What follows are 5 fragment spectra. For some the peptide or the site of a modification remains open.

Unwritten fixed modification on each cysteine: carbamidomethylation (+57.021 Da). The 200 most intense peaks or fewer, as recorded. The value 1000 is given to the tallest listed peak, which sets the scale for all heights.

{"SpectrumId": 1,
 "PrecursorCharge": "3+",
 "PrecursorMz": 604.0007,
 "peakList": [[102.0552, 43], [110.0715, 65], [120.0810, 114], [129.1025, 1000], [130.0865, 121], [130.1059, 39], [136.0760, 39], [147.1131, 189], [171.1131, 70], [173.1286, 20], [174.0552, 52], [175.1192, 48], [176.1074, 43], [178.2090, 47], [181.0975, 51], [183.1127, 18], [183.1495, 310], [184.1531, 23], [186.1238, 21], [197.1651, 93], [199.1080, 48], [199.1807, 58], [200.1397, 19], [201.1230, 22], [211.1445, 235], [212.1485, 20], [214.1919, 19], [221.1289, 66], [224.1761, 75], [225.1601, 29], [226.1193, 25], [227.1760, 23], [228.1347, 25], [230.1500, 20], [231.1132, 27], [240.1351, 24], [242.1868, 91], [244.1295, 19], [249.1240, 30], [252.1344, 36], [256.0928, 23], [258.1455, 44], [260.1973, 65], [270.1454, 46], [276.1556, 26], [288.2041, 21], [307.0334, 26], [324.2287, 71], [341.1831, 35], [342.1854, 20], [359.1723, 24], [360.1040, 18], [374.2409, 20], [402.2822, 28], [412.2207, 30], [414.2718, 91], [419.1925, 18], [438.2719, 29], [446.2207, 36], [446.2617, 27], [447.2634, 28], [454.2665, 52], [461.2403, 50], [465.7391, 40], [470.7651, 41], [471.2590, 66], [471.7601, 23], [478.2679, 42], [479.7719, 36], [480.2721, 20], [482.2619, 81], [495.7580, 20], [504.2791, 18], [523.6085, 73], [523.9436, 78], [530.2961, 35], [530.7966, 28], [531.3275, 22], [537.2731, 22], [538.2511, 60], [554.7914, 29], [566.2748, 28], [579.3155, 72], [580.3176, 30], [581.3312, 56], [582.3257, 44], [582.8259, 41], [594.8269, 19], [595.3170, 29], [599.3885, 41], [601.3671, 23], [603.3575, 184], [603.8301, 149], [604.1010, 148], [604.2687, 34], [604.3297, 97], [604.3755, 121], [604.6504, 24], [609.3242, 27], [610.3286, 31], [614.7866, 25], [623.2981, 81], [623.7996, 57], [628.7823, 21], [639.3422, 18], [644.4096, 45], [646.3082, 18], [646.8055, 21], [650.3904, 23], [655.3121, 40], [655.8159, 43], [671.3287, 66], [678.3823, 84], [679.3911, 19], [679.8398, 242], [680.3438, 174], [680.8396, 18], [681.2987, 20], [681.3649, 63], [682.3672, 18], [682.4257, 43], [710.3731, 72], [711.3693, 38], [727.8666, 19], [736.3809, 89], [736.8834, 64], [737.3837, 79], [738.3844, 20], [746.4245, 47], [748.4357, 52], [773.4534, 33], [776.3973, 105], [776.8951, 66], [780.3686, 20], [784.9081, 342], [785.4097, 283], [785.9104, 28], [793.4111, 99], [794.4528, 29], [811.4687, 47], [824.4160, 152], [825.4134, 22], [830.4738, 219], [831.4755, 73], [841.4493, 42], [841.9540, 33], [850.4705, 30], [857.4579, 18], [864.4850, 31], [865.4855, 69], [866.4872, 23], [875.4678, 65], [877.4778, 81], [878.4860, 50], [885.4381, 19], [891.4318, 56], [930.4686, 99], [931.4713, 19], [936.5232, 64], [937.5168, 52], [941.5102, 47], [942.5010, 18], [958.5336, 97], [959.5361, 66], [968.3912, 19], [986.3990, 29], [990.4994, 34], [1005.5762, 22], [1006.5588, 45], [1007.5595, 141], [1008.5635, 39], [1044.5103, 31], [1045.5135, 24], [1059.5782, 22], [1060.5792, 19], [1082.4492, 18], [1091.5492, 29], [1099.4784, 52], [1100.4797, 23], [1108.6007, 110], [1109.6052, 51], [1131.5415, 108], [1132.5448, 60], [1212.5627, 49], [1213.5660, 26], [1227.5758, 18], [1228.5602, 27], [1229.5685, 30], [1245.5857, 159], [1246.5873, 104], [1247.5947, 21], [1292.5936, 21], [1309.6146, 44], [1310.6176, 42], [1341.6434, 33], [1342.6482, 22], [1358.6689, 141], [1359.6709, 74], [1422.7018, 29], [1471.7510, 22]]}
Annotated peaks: no ion series assigned
Rank 1: not identified

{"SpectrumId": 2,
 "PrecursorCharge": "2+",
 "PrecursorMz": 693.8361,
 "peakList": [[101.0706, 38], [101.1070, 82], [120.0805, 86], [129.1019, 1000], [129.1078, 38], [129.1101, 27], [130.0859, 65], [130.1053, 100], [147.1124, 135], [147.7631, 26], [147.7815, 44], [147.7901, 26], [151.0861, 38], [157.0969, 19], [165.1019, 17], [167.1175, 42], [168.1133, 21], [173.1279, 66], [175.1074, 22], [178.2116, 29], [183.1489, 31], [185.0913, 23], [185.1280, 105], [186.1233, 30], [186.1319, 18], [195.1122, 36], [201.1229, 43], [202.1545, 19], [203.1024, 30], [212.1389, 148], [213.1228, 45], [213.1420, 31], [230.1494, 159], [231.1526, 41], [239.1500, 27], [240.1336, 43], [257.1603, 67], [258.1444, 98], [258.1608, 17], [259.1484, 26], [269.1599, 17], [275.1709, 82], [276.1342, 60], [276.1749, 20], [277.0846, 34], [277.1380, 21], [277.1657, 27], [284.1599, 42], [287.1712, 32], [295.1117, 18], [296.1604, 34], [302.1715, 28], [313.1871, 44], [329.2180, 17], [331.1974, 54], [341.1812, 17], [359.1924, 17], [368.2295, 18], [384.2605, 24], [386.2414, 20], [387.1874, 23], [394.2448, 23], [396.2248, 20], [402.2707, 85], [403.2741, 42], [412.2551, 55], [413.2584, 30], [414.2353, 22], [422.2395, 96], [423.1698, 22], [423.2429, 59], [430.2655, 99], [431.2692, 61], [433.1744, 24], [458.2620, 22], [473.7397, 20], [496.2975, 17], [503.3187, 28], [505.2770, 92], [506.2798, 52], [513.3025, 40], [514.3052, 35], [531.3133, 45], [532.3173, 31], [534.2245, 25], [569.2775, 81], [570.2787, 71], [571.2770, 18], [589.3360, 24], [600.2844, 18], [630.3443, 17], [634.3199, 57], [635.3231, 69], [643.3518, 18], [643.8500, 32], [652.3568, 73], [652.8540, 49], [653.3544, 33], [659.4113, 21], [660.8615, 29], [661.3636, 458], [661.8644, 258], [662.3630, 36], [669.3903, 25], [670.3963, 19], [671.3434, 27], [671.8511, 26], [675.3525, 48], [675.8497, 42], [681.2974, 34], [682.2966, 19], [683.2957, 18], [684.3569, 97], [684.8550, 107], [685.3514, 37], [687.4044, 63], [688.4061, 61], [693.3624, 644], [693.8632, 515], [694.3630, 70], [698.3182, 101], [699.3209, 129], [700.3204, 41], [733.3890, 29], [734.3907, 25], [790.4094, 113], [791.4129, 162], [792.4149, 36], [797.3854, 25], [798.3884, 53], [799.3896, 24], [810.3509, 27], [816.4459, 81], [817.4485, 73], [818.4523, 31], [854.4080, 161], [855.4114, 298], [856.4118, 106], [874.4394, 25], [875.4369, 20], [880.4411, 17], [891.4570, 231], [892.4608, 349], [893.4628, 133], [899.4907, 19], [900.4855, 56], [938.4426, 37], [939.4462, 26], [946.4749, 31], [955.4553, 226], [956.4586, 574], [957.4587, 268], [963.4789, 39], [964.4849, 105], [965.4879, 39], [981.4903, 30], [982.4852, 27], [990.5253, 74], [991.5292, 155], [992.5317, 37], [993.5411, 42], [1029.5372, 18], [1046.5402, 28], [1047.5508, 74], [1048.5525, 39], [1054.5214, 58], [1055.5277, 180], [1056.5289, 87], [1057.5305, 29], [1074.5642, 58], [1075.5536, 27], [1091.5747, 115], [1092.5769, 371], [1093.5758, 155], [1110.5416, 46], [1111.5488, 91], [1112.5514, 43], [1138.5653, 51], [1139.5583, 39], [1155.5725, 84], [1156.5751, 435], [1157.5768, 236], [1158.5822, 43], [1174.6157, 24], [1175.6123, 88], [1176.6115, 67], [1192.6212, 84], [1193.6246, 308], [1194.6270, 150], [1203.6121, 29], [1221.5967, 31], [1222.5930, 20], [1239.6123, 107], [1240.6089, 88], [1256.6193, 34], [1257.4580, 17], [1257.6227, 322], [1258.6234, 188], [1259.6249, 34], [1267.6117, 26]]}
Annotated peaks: no ion series assigned
Rank 1: not identified

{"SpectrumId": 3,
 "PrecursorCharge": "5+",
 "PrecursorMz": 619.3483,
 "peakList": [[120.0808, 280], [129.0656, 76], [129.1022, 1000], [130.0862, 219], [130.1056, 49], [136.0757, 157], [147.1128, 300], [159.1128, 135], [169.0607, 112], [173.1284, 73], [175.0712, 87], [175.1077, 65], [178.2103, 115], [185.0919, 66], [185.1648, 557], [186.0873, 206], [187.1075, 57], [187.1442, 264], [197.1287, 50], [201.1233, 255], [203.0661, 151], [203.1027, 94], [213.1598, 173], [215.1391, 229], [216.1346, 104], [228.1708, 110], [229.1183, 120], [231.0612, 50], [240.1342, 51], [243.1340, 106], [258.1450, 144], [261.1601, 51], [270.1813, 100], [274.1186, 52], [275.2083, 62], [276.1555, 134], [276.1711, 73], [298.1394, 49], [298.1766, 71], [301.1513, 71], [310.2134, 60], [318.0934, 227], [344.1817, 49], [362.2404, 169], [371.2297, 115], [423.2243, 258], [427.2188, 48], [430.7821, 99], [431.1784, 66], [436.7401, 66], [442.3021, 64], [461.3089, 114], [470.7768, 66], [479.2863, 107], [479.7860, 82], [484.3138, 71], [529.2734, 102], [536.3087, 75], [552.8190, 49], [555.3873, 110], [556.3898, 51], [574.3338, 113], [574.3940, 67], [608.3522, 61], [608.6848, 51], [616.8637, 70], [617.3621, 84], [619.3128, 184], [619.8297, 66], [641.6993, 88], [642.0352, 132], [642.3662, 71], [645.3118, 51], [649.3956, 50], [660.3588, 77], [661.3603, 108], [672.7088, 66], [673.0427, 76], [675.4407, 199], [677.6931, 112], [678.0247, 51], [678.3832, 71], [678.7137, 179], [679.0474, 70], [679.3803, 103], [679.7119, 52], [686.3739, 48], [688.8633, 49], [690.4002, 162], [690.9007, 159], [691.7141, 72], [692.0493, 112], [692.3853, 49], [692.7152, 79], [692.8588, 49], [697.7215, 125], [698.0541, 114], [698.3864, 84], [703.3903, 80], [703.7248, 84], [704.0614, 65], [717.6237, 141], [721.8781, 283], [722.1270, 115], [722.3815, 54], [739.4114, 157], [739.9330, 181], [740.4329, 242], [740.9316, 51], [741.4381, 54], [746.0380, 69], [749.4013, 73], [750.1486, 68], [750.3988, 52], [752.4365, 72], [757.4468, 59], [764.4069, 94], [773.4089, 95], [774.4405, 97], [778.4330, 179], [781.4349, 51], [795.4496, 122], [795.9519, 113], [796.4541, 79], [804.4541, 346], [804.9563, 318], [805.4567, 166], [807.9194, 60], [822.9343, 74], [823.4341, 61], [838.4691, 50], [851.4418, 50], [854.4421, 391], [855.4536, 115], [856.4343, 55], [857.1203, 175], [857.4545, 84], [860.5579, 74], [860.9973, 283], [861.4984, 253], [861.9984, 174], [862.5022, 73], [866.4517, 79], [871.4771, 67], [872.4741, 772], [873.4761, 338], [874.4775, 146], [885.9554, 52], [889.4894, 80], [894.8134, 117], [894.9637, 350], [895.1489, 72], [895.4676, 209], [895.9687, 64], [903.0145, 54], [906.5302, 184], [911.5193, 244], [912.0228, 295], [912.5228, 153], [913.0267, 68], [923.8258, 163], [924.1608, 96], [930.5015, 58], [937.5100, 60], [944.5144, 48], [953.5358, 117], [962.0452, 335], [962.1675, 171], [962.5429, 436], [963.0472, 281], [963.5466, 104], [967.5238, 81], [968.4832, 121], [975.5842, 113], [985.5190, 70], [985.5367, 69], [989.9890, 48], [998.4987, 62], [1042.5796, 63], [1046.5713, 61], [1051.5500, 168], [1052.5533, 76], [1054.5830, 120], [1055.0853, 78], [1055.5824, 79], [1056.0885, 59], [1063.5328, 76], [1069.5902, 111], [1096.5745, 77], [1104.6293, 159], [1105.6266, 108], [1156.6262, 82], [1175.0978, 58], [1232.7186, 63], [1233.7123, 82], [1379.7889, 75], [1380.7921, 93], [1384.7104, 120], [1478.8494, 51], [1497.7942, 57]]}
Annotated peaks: no ion series assigned
Rank 1: not identified

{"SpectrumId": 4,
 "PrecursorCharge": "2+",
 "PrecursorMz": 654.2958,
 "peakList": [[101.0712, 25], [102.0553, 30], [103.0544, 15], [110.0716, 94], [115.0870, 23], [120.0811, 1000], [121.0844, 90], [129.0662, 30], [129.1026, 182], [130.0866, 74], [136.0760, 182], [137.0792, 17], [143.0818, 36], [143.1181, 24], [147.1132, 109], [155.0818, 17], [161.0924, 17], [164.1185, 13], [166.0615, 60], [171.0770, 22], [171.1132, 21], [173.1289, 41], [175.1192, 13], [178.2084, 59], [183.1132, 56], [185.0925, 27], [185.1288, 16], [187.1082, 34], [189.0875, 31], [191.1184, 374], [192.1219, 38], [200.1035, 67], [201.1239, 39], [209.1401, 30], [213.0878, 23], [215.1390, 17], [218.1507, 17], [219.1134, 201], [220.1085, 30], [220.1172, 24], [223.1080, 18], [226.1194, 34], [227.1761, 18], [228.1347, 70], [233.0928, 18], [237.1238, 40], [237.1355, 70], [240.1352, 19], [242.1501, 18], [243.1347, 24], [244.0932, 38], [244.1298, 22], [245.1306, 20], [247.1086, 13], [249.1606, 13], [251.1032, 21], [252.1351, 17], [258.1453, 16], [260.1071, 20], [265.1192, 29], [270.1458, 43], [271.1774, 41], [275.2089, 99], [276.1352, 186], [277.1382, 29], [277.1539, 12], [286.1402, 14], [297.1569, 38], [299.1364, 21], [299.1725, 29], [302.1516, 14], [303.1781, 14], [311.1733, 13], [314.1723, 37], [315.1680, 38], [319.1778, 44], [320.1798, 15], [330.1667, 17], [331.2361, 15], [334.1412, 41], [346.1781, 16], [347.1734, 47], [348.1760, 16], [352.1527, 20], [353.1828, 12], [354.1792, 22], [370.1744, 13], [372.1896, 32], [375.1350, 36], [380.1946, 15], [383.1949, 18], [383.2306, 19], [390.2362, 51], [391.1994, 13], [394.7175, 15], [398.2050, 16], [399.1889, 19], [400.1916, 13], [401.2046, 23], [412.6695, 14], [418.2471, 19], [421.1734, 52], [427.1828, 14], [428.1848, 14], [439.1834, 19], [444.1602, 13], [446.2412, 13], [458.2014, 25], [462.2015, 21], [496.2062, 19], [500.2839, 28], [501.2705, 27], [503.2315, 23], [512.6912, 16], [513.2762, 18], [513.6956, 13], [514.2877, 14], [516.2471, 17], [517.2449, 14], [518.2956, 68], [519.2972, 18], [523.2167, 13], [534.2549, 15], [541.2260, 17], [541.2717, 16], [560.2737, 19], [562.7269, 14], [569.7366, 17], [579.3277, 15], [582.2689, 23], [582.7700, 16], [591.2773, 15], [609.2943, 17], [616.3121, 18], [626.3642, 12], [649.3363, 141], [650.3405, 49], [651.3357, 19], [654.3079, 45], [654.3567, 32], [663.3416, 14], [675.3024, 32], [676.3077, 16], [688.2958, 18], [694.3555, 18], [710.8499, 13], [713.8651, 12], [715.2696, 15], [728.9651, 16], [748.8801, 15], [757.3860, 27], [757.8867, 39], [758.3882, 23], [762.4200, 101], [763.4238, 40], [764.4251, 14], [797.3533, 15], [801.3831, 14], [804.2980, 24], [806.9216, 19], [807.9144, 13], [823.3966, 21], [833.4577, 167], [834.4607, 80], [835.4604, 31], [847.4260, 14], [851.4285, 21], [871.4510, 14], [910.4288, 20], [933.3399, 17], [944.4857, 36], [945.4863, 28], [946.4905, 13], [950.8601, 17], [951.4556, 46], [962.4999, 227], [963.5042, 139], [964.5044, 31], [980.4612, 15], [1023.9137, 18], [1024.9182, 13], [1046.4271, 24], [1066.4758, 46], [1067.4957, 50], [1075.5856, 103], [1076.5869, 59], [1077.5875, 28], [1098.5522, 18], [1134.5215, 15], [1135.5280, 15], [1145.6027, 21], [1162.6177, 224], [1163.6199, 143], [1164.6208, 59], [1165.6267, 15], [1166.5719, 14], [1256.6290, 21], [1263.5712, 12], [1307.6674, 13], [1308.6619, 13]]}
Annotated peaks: no ion series assigned
Rank 1: no peptide assigned

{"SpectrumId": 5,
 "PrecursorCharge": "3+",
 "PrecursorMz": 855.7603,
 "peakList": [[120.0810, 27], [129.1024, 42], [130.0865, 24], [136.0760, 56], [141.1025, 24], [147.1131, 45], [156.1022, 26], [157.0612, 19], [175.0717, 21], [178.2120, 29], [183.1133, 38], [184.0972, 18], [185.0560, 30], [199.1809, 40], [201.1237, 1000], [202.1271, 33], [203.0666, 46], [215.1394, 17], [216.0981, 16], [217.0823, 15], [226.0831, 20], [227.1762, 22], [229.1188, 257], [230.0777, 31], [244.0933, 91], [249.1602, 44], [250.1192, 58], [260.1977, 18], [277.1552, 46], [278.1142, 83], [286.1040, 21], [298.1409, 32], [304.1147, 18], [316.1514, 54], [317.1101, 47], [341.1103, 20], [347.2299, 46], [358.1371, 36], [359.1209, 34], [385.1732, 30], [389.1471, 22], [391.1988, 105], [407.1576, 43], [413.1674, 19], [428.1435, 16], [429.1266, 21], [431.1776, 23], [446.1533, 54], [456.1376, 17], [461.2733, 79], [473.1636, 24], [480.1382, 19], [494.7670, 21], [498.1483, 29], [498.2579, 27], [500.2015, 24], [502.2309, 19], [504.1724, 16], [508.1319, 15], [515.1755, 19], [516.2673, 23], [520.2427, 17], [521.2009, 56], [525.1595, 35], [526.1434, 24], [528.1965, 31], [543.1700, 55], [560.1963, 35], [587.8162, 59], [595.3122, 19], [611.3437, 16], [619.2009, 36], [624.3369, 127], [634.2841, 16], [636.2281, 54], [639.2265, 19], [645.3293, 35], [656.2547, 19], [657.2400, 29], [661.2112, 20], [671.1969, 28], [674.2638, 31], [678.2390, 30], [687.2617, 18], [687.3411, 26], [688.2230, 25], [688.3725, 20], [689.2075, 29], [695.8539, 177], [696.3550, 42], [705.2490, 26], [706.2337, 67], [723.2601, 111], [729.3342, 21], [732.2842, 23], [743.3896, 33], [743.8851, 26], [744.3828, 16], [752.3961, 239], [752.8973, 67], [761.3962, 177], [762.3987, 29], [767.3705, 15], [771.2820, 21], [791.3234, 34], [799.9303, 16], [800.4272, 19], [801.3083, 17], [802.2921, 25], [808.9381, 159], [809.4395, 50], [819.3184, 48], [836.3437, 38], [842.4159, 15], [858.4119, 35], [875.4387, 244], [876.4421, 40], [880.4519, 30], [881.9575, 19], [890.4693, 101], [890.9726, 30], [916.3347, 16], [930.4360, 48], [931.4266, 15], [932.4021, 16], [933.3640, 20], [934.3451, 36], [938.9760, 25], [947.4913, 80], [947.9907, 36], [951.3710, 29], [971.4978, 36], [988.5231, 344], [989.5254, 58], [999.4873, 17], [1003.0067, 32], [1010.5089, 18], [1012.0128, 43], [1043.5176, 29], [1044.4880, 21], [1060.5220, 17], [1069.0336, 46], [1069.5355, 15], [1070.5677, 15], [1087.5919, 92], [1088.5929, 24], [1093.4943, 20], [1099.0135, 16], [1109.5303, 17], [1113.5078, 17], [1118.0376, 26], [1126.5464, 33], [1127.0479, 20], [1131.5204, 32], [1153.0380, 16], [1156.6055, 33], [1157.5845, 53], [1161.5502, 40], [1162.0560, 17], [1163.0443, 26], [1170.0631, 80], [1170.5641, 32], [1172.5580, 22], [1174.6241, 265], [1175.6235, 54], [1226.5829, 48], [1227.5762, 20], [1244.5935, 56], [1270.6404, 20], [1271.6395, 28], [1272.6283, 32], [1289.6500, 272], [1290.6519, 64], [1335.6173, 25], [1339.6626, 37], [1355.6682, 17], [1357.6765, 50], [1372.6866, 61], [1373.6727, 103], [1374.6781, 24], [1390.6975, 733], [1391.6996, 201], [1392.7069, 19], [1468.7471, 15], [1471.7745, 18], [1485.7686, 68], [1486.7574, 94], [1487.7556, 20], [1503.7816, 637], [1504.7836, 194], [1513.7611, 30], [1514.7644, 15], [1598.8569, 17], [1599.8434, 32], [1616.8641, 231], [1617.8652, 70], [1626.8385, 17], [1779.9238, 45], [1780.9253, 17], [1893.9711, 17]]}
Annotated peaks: no ion series assigned
Rank 1: not identified

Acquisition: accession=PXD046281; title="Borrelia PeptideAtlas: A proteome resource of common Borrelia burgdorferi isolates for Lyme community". The origin of the sample is Borreliella burgdorferi. Cultured spirochetes; membrane proteins enriched by surface biotinylation, total proteome fractionated by high pH reversed-phase chromatography; tryptic digests analysed by LC-MS/MS (Q Exactive and other instruments).